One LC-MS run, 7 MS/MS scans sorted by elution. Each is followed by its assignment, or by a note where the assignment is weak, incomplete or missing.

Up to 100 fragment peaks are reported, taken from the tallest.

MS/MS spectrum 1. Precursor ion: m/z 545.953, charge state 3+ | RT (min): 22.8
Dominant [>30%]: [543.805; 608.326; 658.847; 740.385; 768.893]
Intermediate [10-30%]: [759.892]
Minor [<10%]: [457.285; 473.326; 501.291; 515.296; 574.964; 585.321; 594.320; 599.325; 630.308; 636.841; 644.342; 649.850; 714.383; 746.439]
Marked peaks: {"y14^2": 768.893, "y12^2": 658.847, "y11^2": 608.326, "y10^2": 543.805, "y13^2": 740.385, "y14-H2O^2": 759.892, "y11-H2O^2": 599.325, "y6-NH3": 714.383, "y12-H2O^2": 649.850, "y9^2": 515.296}
Peptide: VGYTEGGQLTEAVRR
Reliability: high

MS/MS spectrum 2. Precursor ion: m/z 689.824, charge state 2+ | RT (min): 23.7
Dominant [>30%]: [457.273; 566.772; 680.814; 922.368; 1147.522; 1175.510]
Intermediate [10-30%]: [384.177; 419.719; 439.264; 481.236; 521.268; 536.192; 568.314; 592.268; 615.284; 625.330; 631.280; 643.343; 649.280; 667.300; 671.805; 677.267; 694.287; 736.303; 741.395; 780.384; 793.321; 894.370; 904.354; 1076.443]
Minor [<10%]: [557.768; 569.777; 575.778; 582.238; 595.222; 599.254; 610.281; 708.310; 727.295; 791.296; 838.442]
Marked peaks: {"b8": 922.368, "y5": 457.273, "precursor-H2O^2": 680.814, "a11": 1147.522, "y11-H2O^2": 566.772, "b11": 1175.510, "a8": 894.370, "b8-H2O": 904.354, "b10": 1076.443, "y7": 667.300, "y8": 780.384, "y6-H2O": 592.268, "internal PC[Carbamidomethyl]LIGE[Cation:Al]": 694.287, "y11^2": 575.778, "y6": 610.281, "b5-NH3": 582.238}
Peptide: NNPC[Carbamidomethyl]LIGEPGVGK and an aluminium ion in place of three protons (+23.958 Da), position not fixed by the fragments
Reliability: high

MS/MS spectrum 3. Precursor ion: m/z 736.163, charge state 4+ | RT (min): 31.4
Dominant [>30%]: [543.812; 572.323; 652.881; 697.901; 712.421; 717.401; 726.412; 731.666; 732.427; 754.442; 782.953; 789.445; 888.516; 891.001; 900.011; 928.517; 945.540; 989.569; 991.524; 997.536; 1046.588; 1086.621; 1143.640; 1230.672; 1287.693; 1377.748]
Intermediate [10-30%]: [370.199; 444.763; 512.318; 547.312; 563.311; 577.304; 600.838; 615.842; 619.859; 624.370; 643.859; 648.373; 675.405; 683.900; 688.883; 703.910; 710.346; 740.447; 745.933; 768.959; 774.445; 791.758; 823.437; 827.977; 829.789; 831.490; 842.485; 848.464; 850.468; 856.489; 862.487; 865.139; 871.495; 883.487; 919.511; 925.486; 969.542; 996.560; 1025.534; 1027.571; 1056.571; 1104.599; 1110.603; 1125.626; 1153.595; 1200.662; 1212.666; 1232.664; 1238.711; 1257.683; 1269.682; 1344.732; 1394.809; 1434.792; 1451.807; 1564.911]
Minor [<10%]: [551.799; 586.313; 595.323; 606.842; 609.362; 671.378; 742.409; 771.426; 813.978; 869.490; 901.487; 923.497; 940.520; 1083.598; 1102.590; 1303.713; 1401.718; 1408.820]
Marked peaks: {"b13^2": 726.412, "y12": 1143.640, "b14^2": 782.953, "y13": 1230.672, "y9": 888.516, "y7": 732.427, "y12^2": 572.323, "b16^2": 900.011, "y11": 1086.621, "b17^2": 928.517, "y10": 989.569, "b13-H2O^2": 717.401, "b12^2": 652.881, "y11^2": 543.812, "precursor-H2O^4": 731.666, "y14": 1377.748, "b16-H2O^2": 891.001, "b15^2": 856.489, "y12-H2O": 1125.626, "y9-NH3": 871.495, "y13^2": 615.842, "y5": 547.312, "b8-NH3": 919.511, "y8": 831.490, "b13": 1451.807, "b19^2": 1027.571, "b13-NH3": 1434.792, "y13-H2O": 1212.666, "y12-H2O^2": 563.311, "b24-H2O^2": 1232.664, "b14": 1564.911, "y6": 675.405, "y24^3": 829.789, "y9^2": 444.763, "b14-NH3^2": 774.445, "y13-H2O^2": 606.842, "b11^2": 609.362}
Peptide: VGLK[Carbamidomethyl]NPNRPIASFIFSGPTGVGKSELAK
Reliability: very low
Also possible: [Carbamidomethyl]-VGLKNPNRPIASFIFSGPTGVGKSELAK [very low]
Positional isomers that this scan does not fully resolve.

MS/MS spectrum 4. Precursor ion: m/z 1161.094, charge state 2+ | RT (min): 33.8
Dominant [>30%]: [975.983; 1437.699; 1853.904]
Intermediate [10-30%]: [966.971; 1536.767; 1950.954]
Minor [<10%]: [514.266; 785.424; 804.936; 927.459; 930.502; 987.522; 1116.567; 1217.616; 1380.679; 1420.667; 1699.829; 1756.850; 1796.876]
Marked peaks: {"y18^2": 975.983, "y17": 1853.904, "y13": 1437.699, "y18": 1950.954, "y14": 1536.767, "y18-H2O^2": 966.971, "y16": 1756.850, "y11": 1217.616, "y15": 1699.829, "y12": 1380.679, "y17^2": 927.459, "y9": 987.522, "y13-NH3": 1420.667, "y10": 1116.567, "y4-NH3": 514.266, "y8": 930.502, "b8": 785.424}
Peptide: LIGSPPGYVGYTEGGQLTE[Carbamidomethyl]AVR
Reliability: moderate

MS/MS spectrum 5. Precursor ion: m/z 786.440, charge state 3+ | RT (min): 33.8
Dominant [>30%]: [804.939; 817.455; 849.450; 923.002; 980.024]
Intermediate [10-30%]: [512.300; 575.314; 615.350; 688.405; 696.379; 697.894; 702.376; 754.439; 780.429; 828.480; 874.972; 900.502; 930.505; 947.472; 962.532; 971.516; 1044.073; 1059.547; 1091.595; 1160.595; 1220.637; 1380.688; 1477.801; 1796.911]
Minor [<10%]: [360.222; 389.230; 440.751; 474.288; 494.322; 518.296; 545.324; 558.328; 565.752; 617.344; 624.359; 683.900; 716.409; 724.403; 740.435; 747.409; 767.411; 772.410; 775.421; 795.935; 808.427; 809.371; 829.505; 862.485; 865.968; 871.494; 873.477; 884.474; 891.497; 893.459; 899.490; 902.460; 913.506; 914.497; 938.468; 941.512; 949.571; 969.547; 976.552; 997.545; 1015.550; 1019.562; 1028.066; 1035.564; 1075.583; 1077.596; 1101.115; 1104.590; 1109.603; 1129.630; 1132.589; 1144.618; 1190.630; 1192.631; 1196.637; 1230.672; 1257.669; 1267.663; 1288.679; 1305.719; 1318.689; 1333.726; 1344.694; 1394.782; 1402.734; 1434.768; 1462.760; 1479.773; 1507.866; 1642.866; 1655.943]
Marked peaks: {"y18^2": 923.002, "y19^2": 980.024, "y16^2": 817.455, "y9": 849.450, "y20^2": 1044.073, "y8": 702.376, "y15": 1477.801, "precursor-NH3^3": 780.429, "y11-H2O": 1091.595, "b14^2": 754.439, "y7": 615.350, "b13^2": 697.894, "y10": 962.532, "y19-NH3^2": 971.516, "y20^3": 696.379, "y18-NH3^2": 914.497, "b13": 1394.782, "y11": 1109.603, "b14": 1507.866, "y4": 360.222, "y6": 558.328, "y12": 1196.637, "b17-NH3^2": 891.497, "b12-NH3": 1230.672, "b16^2": 871.494, "y13": 1267.663, "b9": 976.552, "b8-NH3": 862.485, "b12^2": 624.359, "y17-NH3^2": 865.968, "b10^2": 545.324, "y20-NH3^2": 1035.564}
Peptide: VGLKNPNRPIASFIFSGPTGVGK with an M+1 precursor
Reliability: low
Also possible: VGLKN[Deamidated]PNRPIASFIFSGPTGVGK [very low]
Either deamidation, or the instrument picked a heavier isotope.

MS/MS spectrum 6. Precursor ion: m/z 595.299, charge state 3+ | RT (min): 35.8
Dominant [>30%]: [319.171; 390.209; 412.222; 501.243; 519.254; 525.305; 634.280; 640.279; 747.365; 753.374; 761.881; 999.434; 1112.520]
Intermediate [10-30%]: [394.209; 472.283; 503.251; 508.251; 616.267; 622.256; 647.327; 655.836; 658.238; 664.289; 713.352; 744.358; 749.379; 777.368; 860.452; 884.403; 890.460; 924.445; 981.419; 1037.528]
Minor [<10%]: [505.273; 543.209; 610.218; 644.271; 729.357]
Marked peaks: {"y6": 634.280, "b14^2": 761.881, "y9": 999.434, "y4": 390.209, "y5": 519.254, "y3": 319.171, "y5-H2O": 501.243, "y7": 747.365, "internal PDKA": 412.222, "y10": 1112.520, "internal PDKAI": 525.305, "y9-H2O": 981.419, "internal PDKAID[Cation:Al]": 664.289, "b9": 1037.528, "b8": 924.445, "y8": 860.452, "y12-H2O^2": 647.327, "y6-H2O": 616.267, "y7-H2O": 729.357}
Peptide: FLPDKAIDLIDEAGSR with an aluminium ion in place of three protons (+23.958 Da) (unlocalised)
Reliability: high

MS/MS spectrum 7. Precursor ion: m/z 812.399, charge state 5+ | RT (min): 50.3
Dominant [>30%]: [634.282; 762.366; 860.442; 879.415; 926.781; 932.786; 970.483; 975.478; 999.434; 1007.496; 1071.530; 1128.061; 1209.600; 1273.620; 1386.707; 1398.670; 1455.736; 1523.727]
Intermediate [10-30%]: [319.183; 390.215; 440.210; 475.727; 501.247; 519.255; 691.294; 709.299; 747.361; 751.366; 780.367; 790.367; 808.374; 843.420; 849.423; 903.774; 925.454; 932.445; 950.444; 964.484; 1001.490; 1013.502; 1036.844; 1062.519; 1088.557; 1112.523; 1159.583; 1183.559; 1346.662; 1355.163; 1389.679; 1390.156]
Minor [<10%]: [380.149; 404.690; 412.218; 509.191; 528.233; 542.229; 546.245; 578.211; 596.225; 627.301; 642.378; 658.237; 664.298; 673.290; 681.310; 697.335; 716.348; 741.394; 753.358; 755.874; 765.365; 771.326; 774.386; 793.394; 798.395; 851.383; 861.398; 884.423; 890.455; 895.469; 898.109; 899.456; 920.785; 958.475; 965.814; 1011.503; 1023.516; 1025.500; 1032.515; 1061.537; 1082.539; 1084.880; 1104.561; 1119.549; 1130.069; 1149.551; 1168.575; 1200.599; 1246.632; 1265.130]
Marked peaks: {"y24^3": 932.786, "y24^2": 1398.670, "y22^2": 1273.620, "y17^2": 970.483, "y14": 1523.727, "y14^2": 762.366, "b8": 879.415, "y6": 634.282, "y9": 999.434, "y8": 860.442, "y21^2": 1209.600, "y20^2": 1128.061, "y19^2": 1071.530, "b7": 808.374, "b9": 950.444, "y7": 747.361, "y23^3": 903.774, "y27^3": 1036.844, "b6": 709.299, "y5": 519.255, "y8-NH3": 843.420, "y11": 1183.559, "y24-NH3^2": 1390.156, "y22^3": 849.423, "y23^2": 1355.163, "y5-H2O": 501.247, "b6-H2O": 691.294, "y4": 390.215, "b9-H2O": 932.445, "y24-H2O^2": 1389.679, "y10": 1112.523, "y19-H2O^2": 1062.519, "b7-H2O": 790.367, "y23-NH3^2": 1346.662, "b8-H2O": 861.398, "y14-H2O^2": 753.358, "y22-NH3^2": 1265.130, "y21-H2O^2": 1200.599, "b4": 509.191, "y20-NH3^2": 1119.549, "b11": 1149.551, "internal SYQY": 542.229, "b3": 380.149, "b29^3": 1104.561, "a6": 681.310, "b5": 596.225, "internal PDKA": 412.218, "b5-H2O": 578.211}
Peptide: YTDESLVAAAQLSYQYISDRFLPDKAIDLIDEAGSR plus an aluminium ion in place of three protons (+23.958 Da), site not determined
Reliability: high

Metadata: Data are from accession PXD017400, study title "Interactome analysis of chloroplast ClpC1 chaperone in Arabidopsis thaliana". Organism: Arabidopsis thaliana. Sample conditions: material: rosette leaf, StrepTactin affinity eluate. Proteolysis was carried out with trypsin. Spectra from Q Exactive.